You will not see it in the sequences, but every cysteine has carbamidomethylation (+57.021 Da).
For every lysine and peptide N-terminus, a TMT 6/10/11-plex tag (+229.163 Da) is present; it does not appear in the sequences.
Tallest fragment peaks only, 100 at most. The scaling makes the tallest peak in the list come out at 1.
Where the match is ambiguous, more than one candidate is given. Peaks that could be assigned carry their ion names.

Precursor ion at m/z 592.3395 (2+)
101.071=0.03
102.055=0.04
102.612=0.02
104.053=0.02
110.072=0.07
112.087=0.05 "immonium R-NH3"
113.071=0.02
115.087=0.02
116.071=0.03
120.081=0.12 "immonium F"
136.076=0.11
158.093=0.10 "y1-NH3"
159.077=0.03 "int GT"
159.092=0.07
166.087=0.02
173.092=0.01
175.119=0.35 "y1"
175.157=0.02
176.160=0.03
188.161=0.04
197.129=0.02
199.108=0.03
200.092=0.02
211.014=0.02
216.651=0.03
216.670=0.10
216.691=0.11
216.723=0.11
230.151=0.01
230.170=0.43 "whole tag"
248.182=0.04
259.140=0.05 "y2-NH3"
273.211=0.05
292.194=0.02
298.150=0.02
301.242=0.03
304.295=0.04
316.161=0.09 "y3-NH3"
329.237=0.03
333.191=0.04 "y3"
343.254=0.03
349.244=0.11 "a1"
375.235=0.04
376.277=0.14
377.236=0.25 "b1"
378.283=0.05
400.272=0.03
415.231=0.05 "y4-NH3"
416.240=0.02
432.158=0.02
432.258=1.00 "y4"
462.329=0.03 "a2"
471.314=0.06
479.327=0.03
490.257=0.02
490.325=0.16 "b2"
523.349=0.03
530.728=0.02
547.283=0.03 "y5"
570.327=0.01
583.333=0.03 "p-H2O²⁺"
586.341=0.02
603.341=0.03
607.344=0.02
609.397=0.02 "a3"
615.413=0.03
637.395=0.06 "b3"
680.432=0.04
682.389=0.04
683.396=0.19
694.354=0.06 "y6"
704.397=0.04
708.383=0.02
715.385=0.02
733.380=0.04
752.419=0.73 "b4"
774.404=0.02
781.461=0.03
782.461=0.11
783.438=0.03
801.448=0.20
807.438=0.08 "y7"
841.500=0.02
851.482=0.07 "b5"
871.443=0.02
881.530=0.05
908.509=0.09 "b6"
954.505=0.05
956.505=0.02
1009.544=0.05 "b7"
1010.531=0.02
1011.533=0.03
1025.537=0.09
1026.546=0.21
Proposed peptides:
* FIFDVGTR, 99%
Modifications: only the fixed ones
Formula: C53[13C]4H87N12[15N]O14
Mass error: +3.8 ppm
Share of listed intensity explained: 56%
Bonds covered: 7 of 7
Taxon: Rattus norvegicus
Precursor neutral mass: 1182.664 Da

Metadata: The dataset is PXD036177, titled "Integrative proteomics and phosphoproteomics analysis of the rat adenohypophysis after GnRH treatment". Sample species: Rattus norvegicus. Sample conditions: material: adenohypophysis; multiplexed conditions: negative control and GnRH (gonadorelin) treated. Digestion protease: trypsin. The instrument was Q Exactive HF, and the fragmentation method was HCD.